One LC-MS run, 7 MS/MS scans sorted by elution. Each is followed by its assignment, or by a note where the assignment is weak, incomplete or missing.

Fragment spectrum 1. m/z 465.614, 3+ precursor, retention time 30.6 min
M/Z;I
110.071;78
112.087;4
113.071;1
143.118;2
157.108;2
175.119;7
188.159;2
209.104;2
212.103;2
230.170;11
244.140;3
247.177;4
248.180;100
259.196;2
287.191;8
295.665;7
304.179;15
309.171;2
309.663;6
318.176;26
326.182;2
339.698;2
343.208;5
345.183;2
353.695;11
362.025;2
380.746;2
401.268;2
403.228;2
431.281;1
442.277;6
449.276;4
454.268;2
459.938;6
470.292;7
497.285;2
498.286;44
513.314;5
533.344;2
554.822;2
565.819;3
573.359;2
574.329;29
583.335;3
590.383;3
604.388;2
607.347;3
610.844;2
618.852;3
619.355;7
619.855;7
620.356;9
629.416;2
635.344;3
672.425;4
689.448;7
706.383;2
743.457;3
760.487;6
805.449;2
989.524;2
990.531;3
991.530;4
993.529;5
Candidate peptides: no confident match

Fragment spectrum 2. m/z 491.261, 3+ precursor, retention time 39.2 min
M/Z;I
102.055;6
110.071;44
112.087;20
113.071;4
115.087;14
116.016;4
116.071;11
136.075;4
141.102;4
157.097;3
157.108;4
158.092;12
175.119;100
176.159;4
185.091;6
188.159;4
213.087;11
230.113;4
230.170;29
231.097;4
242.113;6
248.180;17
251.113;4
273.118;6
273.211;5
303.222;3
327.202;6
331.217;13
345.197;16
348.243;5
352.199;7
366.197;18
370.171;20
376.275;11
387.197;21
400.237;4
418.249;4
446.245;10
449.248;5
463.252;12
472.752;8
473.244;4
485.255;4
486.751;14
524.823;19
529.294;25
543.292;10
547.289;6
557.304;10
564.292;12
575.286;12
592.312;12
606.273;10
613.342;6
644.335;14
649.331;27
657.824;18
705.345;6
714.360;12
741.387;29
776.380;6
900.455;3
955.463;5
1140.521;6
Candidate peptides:
* [TMT6plex]-DSE[Methyl]RPSGIPDR (prob. 65%)
Fragment annotation:
175.119: y1
387.197: y3
557.304: y5
644.335: y6
741.387: y7
449.248: y8(2+)
564.292: y10(2+)
345.197: b1
575.286: b3
366.197: b4(2+)
486.751: b7(2+)
543.292: b8(2+)
649.331: b10(2+)
157.108: y1-H2O
158.092: y1-NH3
273.118: y2-NH3
370.171: y3-NH3
714.360: b4-NH3
955.463: b7-NH3
547.289: a3
485.255: parent-H2O(3+)
157.097: int. PS-CO
185.091: int. PS
213.087: int. PD
231.097: int. SE[Methyl]
242.113: int. PSG
112.087: Imm-R-NH3
230.170: whole tag

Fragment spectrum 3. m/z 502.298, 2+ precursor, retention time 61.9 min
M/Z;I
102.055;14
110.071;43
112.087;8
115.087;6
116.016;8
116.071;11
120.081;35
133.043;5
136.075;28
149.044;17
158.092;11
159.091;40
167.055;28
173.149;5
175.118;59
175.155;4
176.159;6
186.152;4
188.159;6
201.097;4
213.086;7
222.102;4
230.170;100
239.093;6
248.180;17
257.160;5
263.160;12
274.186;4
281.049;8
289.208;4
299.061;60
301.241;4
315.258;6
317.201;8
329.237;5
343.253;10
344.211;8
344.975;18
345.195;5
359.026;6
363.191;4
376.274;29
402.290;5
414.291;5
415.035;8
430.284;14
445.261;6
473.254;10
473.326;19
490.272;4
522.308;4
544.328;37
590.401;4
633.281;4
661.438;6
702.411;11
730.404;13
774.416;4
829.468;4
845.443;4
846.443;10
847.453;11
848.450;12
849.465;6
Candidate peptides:
* [TMT6plex]-ETGGRVR (prob. 70%)
Fragment annotation:
175.118: y1
274.186: y2
430.284: y3
544.328: y5
730.404: b5
829.468: b6
158.092: y1-NH3
257.160: y2-NH3
702.411: a5
102.055: Imm-E
112.087: Imm-R-NH3
230.170: whole tag

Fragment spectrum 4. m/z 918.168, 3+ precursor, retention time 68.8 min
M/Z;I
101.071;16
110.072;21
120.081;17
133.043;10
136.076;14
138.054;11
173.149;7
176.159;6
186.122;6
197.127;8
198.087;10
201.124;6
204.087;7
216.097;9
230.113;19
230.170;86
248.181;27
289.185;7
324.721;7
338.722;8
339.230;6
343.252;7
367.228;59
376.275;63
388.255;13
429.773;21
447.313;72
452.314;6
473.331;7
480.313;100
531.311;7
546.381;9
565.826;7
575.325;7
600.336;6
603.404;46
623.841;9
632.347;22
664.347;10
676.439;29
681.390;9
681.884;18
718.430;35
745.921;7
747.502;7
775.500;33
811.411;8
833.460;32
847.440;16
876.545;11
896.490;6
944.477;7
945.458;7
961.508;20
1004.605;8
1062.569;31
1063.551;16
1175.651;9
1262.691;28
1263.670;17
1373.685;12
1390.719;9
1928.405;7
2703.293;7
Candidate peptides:
* [TMT6plex]-HIPVVTQGSN[Deamidated]VQSLTQDDGVAK[TMT6plex] (prob. 70%)
Fragment annotation:
376.275: y1
447.313: y2
546.381: y3
603.404: y4
718.430: y5
833.460: y6
961.508: y7
1062.569: y8
1175.651: y9
1262.691: y10
1390.719: y11
367.228: b1
480.313: b2
289.185: b3(2+)
676.439: b4
338.722: b4(2+)
775.500: b5
388.255: b5(2+)
876.545: b6
1004.605: b7
531.311: b8(2+)
1263.670: b10
632.347: b10(2+)
681.884: b11(2+)
745.921: b12(2+)
896.490: b15(2+)
944.477: y7-NH3
1373.685: y11-NH3
429.773: b6-H2O(2+)
565.826: b9-H2O(2+)
623.841: b10-NH3(2+)
339.230: a1
452.314: a2
747.502: a5
197.127: int. PV
198.087: int. QS-H2O
201.124: int. VT
216.097: int. QS
230.113: int. TQ
101.071: Imm-Q
110.072: Imm-H
230.170: whole tag

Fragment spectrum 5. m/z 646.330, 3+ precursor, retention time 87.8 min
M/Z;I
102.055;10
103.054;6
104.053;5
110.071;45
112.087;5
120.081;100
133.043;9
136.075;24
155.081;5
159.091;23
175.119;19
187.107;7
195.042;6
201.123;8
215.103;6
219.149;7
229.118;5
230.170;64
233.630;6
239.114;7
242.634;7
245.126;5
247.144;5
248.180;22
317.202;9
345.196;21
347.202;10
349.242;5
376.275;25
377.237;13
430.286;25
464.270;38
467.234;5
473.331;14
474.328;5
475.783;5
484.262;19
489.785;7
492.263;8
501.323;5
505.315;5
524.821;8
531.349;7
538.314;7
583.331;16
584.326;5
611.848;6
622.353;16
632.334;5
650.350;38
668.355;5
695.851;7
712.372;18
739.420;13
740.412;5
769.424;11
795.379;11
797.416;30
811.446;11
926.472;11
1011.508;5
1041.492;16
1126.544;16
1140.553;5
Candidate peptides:
* [TMT6plex]-FSWFVDDVEVHTAR (prob. 99%)
Modifications: a TMT 6/10/11-plex tag on the N-terminus
Fragment annotation:
175.119: y1
347.202: y3
484.262: y4
242.634: y4(2+)
583.331: y5
712.372: y6
811.446: y7
926.472: y8
1041.492: y9
1140.553: y10
377.237: b1
464.270: b2
650.350: b3
797.416: b4
1011.508: b6
1126.544: b7
467.234: y4-NH3
233.630: y4-H2O(2+)
632.334: b3-H2O
349.242: a1
622.353: a3
769.424: a4
187.107: int. VD-CO
201.123: int. VE-CO
215.103: int. VD
219.149: int. FV-CO
229.118: int. VE
239.114: int. HT
247.144: int. FV
102.055: Imm-E
110.071: Imm-H
112.087: Imm-R-NH3
120.081: Imm-F
159.091: Imm-W
230.170: whole tag

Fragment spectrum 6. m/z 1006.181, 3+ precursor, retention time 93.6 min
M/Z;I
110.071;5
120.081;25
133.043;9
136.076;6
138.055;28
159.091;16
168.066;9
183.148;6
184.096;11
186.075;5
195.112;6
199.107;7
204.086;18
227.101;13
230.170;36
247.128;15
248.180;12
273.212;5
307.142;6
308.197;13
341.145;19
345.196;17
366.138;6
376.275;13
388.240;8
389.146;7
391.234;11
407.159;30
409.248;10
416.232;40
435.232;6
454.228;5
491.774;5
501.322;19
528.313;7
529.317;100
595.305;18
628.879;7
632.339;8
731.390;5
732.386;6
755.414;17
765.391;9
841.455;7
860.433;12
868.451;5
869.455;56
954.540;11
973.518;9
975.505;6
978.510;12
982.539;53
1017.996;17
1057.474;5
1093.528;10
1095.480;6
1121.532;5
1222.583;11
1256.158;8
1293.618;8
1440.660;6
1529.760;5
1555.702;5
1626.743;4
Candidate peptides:
* [TMT6plex]-DAIPENLPPLTADFAEDK[Succinyl]DVC[Carbamidomethyl]K[TMT6plex] (prob. 75%)
Fragment annotation:
376.275: y1
978.510: y5
1093.528: y6
1222.583: y7
1293.618: y8
1555.702: y10
1626.743: y11
1017.996: y15(2+)
345.196: b1
416.232: b2
529.317: b3
755.414: b5
869.455: b6
982.539: b7
732.386: y4-H2O
388.240: a2
501.322: a3
841.455: a6
954.540: a7
195.112: int. PP
199.107: int. PE-CO
227.101: int. PE
308.197: int. LPP
341.145: int. PEN
454.228: int. IPEN
595.305: int. PPLTAD
120.081: Imm-F
133.043: Imm-C(cam)
230.170: whole tag

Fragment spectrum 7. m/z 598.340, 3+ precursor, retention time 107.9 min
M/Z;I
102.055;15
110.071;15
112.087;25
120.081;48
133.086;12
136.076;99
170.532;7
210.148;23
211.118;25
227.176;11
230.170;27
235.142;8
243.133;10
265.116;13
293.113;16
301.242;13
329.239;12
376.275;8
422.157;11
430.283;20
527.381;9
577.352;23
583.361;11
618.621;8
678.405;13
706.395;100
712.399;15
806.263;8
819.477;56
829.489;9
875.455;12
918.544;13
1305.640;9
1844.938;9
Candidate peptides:
* [TMT6plex]-VTFELVYEE[Dehydrated]LLAR (prob. 55%)
* [TMT6plex]-VTFELVYE[Dehydrated]ELLAR (prob. 15%)
Fragment annotation, taking the likeliest candidate:
583.361: y5
712.399: y6
875.455: y7
329.239: b1
430.283: b2
577.352: b3
706.395: b4
819.477: b5
918.544: b6
301.242: a1
227.176: int. LL
243.133: int. EL
265.116: int. YE-CO
293.113: int. YE
102.055: Imm-E
112.087: Imm-R-NH3
120.081: Imm-F
136.076: Imm-Y
230.170: whole tag

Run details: Origin (species): Bos taurus. Peptides were produced with trypsin as the protease. Acquired on Q Exactive Plus.